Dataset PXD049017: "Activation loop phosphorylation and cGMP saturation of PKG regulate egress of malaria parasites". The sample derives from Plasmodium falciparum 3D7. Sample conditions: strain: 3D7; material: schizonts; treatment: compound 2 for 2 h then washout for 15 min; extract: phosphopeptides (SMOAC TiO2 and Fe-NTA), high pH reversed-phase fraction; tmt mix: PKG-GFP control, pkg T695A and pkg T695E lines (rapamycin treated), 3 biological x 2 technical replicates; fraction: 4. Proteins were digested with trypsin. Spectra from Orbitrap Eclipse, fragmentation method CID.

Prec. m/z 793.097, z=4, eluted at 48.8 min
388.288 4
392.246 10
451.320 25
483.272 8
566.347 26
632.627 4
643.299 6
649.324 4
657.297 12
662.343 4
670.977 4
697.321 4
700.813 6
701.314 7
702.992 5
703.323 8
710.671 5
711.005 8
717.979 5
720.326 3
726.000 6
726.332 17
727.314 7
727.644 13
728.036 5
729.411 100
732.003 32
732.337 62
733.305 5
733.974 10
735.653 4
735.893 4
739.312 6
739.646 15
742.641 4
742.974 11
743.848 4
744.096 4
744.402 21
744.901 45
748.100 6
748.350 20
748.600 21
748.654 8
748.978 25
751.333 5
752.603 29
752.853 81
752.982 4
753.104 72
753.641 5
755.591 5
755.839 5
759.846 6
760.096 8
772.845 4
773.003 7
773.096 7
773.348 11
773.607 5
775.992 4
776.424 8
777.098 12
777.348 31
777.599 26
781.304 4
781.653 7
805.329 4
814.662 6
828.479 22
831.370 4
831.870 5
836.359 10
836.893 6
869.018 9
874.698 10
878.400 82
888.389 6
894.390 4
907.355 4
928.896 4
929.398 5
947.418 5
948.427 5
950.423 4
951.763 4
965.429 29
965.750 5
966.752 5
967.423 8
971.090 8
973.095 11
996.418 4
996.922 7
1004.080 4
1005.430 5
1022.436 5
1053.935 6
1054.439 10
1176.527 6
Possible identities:
1. (+304.21)-SPC(+57.02)NDSPNHSFNNM(+15.99)S(+79.97)DHVYDK(+304.21) (prob. 98%)
Elemental formula: C117[13C]14H196N33[15N]4O48PS2
Calculated monoisotopic mass: 3168.3564 Da
Explained intensity: 37%
Backbone bonds with an ion: 15 of 20
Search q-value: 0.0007
Fragment ions:
729.411 → y3
878.400 → b5
777.348 → prec-CH4SO^4 iso1
965.429 → b6
566.347 → y2
777.599 → prec-CH4SO^4 iso2
451.320 → y1
828.479 → y4
777.098 → prec-CH4SO^4
657.297 → b9^2
392.246 → b1
1054.439 → y14^2
483.272 → y5^2
701.314 → b10^2 iso1
996.922 → b15-H3PO4^2 iso1
1053.935 → b16-H3PO4^2
888.389 → b13^2
700.813 → b10^2
1176.527 → b8
948.427 → b6-H2O iso1
929.398 → y12^2 iso1
831.870 → b12^2 iso1
947.418 → b6-H2O
831.370 → b12^2
996.418 → b15-H3PO4^2
781.304 → b17^3
735.653 → y15^3
928.896 → y12^2
649.324 → b3